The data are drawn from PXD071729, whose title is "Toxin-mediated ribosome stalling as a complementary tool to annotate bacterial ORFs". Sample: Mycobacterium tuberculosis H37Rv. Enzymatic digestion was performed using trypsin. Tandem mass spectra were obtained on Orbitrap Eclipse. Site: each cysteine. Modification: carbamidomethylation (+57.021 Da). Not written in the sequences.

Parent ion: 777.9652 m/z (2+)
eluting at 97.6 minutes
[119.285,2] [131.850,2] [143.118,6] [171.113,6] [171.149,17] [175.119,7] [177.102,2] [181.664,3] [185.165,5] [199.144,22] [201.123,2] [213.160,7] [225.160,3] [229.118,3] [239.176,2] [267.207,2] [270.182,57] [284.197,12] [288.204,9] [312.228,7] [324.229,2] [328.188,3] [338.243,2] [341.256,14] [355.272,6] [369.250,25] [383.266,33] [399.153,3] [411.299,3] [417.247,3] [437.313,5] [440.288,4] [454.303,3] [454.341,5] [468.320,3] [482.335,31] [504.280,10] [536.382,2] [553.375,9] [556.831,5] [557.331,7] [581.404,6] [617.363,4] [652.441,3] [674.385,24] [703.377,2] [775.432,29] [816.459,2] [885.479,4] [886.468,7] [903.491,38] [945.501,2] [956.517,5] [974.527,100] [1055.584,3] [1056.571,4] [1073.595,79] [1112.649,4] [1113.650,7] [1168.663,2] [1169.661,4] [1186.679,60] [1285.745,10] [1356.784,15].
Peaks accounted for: 143.12 int. VA-CO; 171.11 int. VA; 171.15 a2; 175.12 y1; 185.17 int. VL-CO; 199.14 b2; 201.12 int. LS; 213.16 int. VL; 270.18 b3; 284.20 int. AVL; 288.20 y2; 312.23 int. VLV; 341.26 a4; 369.25 b4; 383.27 int. VAVL; 417.25 y3; 454.34 a5; 482.34 b5; 504.28 y4; 581.40 b6; 617.36 y5; 652.44 b7; 674.39 y6; 775.43 y7; 885.48 y8-H2O; 886.47 y8-NH3; 903.49 y8; 956.52 y9-H2O; 974.53 y9; 1055.58 y10-H2O; 1056.57 y10-NH3; 1073.60 y10; 1168.66 y11-H2O; 1169.66 y11-NH3; 1186.68 y11; 1285.75 y12; 1356.78 y13
Hits: {"VVAVLVAQTGLSELR": "high, 99%"}
Elemental formula: C69H123N19O21
Calculated mass: 1553.9141 Da
Bond coverage: 13 of 14
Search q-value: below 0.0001
Protein match: Fumarate hydratase class II (fumC, P9WN93)
Position in protein: 245-259
Residues the ladder does not order: none